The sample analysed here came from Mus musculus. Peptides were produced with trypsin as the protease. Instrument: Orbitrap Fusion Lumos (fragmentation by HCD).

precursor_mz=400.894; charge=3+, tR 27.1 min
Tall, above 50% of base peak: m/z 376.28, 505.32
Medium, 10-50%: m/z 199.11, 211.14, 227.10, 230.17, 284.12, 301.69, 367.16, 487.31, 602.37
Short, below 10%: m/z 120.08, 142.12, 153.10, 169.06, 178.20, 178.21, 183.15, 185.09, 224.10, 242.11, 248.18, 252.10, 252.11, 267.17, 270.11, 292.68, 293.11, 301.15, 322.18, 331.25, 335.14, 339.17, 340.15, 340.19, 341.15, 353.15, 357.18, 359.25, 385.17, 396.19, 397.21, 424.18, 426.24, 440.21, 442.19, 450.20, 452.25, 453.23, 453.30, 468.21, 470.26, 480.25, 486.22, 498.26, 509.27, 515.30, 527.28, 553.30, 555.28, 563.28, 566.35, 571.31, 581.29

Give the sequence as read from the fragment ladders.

The precursor's neutral mass is 1199.660 Da, given m/z 400.894 and charge 3+.

Beginning at water plus a proton (19.018), read the y ions from the C-terminus:
y1 376.28: +357.26 = K(+229.16)
y2 505.32: +129.04 = E
y3 602.37: +97.05 = P
Remainder from the last y ion to MH+: 598.30 = a gap, not read here

Reading from the N-terminal end, the b series starts at a proton (1.007):
b2 211.14: +210.13 = a mass that would fit L/I + P
b3 340.19: +129.05 = E
b4 397.21: +57.02 = G
b5 498.26: +101.05 = T

The complement of y 602.37 lies 101.04 from b 498.26: T

These steps get as far as [gap 210.13]EGTTPEK[TMT6plex], leaving the gaps open.

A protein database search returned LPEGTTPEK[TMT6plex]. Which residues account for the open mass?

210.13: LP, 210.137 by calculation
The peptide's calculated mass is 1199.660 Da.

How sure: 99%
Matched peaks:
376.28 → y1
505.32 → y2
487.31 → y2-H2O
227.10 → internal-PE
199.11 → internal-TP
602.37 → y3
230.17 → tag ion
284.12 → internal-PEG
301.69 → y3++
211.14 → b2
183.15 → a2
480.25 → b5-H2O
385.17 → internal-PEGT
581.29 → b6-H2O
292.68 → y3-H2O++
397.21 → b4
340.19 → b3
470.26 → a5
357.18 → internal-GTTP
322.18 → b3-H2O
498.26 → b5
359.25 → y1-NH3
486.22 → internal-PEGTT